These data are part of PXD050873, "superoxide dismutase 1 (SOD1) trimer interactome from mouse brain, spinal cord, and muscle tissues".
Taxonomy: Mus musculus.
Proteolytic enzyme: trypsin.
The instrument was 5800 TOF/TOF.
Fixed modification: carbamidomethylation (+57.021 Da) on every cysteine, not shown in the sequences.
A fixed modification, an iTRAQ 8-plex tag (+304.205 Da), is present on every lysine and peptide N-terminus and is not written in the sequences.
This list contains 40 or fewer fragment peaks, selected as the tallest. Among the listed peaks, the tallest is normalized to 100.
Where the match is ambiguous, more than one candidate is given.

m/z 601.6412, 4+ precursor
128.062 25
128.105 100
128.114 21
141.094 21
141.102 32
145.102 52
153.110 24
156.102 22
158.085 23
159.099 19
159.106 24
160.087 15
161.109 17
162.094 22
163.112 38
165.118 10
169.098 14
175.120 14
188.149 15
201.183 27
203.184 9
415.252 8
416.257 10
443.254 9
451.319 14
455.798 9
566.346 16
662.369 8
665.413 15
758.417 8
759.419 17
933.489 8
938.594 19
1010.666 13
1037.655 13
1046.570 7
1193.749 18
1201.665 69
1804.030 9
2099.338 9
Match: SKGGVVGIKVDK
Chance of being right: 0.90
Alternatives: none in contention
Mods: only the fixed ones
Backbone bonds with an ion: 6 of 11
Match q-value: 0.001
Measured neutral mass: 2402.536 Da
Explained peaks: 451.32 y1+ | 566.35 y2+ | 665.41 y3+ | 938.59 b4+ | 1037.66 b5+ | 1193.75 b7+